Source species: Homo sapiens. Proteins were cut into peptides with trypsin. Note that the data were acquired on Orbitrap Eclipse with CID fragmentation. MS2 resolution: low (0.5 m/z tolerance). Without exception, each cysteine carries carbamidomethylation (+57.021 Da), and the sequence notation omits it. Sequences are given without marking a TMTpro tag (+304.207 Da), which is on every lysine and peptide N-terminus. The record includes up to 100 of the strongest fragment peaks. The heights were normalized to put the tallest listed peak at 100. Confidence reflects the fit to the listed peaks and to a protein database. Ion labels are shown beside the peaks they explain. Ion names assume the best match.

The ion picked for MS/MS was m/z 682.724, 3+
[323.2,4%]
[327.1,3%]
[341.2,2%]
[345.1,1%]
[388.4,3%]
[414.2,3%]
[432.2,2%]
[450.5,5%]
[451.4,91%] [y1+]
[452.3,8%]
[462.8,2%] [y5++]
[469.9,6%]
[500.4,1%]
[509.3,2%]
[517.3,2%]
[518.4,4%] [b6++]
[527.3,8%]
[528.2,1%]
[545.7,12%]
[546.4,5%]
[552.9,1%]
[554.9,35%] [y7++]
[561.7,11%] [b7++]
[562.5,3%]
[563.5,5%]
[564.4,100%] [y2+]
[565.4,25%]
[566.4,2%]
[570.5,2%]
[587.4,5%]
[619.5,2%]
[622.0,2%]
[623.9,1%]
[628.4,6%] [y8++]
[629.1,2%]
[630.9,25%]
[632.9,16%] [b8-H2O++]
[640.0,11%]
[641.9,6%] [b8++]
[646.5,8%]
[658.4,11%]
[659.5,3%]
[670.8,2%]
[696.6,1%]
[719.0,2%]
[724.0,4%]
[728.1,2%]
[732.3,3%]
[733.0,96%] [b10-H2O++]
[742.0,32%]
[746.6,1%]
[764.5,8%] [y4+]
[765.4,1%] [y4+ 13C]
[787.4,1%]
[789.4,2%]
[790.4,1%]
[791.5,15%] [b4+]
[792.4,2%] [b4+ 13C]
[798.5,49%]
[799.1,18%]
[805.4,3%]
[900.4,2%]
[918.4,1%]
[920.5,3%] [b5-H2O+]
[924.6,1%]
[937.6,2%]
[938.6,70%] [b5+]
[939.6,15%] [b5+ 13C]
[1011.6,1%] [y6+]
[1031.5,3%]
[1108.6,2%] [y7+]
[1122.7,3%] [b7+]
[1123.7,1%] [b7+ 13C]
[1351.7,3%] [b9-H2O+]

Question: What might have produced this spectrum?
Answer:
* FLPEFPSCSLLK 99%

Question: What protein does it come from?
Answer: Leucine-rich repeat-containing protein 40 (LRRC40, Q9H9A6), residues 257 to 268.

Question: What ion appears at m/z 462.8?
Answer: The peak at m/z 462.8 is the ion y5++, which here means the last 5 residues (CSLLK), charge 2+.

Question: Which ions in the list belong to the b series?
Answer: b4, b5, b6, b7 and b8.